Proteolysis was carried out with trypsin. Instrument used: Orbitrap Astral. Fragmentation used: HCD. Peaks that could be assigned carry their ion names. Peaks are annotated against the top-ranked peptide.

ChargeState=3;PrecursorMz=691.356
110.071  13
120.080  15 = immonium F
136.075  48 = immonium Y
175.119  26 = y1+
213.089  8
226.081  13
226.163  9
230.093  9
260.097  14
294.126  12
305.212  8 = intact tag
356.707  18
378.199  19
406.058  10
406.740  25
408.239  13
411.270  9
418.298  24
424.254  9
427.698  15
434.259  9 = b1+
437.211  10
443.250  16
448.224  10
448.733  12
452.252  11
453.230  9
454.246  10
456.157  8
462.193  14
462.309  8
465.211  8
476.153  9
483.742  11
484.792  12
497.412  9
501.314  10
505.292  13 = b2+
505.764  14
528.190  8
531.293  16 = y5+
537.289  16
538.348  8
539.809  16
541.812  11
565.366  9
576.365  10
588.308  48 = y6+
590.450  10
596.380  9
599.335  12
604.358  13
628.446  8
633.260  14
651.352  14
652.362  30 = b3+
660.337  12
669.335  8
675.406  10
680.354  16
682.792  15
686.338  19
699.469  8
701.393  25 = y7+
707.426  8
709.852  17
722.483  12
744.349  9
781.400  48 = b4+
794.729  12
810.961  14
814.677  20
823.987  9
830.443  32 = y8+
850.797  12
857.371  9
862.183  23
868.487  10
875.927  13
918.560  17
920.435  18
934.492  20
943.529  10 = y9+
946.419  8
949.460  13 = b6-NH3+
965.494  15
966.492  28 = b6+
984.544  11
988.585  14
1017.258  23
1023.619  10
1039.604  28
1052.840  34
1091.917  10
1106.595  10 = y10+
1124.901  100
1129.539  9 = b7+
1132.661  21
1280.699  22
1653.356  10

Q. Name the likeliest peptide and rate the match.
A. (tmtpro)-EAFQ(deam)NAYLELGGLGER (0.90); or (tmtpro)-EAFQN(deam)AYLELGGLGER (0.05)
The doubt is over which residue is modified.

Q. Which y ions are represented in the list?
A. y1, y5, y6, y7, y8, y9 and y10.

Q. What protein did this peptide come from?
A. Sodium/potassium-transporting ATPase subunit alpha-3 (ATP1A3, P13637), residues 526 to 541 (not unique: other genes encoding it, 1).